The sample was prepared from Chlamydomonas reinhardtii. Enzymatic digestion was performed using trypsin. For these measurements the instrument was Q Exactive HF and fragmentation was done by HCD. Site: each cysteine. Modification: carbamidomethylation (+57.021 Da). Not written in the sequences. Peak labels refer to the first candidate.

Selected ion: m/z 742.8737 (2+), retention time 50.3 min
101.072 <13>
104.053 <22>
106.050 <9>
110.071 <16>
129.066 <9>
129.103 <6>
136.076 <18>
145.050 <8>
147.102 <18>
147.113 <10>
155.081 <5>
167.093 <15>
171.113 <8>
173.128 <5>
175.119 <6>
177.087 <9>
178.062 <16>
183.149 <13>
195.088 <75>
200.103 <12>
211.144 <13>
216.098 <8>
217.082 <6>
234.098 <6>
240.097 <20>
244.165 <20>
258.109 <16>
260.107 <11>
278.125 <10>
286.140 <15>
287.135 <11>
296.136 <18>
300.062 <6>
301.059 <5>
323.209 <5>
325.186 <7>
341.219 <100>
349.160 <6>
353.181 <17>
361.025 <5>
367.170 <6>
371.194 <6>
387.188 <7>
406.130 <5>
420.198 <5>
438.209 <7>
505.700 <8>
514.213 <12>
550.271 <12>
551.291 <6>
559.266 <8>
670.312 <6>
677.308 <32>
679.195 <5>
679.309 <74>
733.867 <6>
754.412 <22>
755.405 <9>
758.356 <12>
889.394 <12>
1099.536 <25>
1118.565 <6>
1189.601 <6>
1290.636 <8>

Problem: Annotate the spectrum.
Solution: 341.219 -> y3 | 195.088 -> b2 | 244.165 -> y2 | 296.136 -> b3 | 136.076 -> immonium Y | 110.071 -> immonium H | 167.093 -> a2 | 278.125 -> b3-H2O | 147.113 -> y1 | 1290.636 -> y12 | 438.209 -> b5 | 1118.565 -> y10 | 551.291 -> b6 | 1189.601 -> y11 | 349.160 -> b4-H2O | 129.103 -> y1-H2O | 733.867 -> precursor-H2O 2+ | 367.170 -> b4 | 420.198 -> b5-H2O | 323.209 -> y3-H2O

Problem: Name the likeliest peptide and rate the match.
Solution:
1) GHTAALSLYDDPPK (confidence 99%)

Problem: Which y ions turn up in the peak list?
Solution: y1, y2, y3, y10, y11 and y12.

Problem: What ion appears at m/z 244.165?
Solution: The peak at m/z 244.165 comes from y2, that is, the last 2 residues (PK), charge 1+.